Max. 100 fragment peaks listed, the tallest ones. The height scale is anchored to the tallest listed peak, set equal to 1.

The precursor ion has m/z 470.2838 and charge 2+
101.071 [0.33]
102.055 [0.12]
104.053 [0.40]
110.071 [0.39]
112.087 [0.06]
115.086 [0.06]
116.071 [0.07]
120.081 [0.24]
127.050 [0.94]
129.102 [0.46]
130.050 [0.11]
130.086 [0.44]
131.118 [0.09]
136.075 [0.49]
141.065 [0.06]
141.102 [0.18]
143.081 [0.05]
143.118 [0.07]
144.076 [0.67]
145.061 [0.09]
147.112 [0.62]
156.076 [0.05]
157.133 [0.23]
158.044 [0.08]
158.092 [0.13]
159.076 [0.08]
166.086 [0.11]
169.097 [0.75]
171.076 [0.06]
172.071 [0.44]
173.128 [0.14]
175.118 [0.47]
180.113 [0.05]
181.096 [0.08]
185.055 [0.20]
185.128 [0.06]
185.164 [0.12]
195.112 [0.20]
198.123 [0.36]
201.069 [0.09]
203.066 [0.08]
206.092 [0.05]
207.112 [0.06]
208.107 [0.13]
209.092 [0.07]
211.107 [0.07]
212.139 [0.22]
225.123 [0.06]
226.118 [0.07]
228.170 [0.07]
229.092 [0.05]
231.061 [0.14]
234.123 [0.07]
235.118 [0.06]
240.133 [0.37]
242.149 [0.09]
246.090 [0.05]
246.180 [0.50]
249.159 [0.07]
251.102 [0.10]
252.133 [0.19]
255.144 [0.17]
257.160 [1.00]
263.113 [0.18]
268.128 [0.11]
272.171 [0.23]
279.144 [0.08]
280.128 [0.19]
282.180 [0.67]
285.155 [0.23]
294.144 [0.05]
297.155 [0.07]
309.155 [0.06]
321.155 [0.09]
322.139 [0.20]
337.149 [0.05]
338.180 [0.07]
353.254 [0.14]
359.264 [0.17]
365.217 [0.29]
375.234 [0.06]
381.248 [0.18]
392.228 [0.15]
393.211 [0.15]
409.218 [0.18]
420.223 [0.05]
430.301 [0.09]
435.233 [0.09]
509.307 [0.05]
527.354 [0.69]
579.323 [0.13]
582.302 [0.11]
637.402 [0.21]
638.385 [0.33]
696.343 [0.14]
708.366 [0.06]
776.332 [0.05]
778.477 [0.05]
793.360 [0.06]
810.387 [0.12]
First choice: (cam)-NLQPAIVK
Reliability: 90%
Modified residues: carbamidomethylation on the N-terminus; Share of listed intensity explained: 37%; Bonds covered: 7 of 7; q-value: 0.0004; Measured neutral mass: 938.553 Da
Assignments:
mz,ion
101.071,imm. Q
129.102,y1-H2O
130.086,y1-NH3
144.076,a1
147.112,y1
172.071,b1
228.170,y2-H2O
246.180,y2
257.160,a2
268.128,b2-NH3
282.180,int PAI
285.155,b2
297.155,int QPA
359.264,y3
381.248,int PAIV
430.301,y4
527.354,y5
638.385,y6-NH3

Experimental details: Sample origin: Rattus norvegicus. Sample conditions: method: nanoLC-MS/MS, data-dependent acquisition, label-free. The proteins were cleaved with trypsin.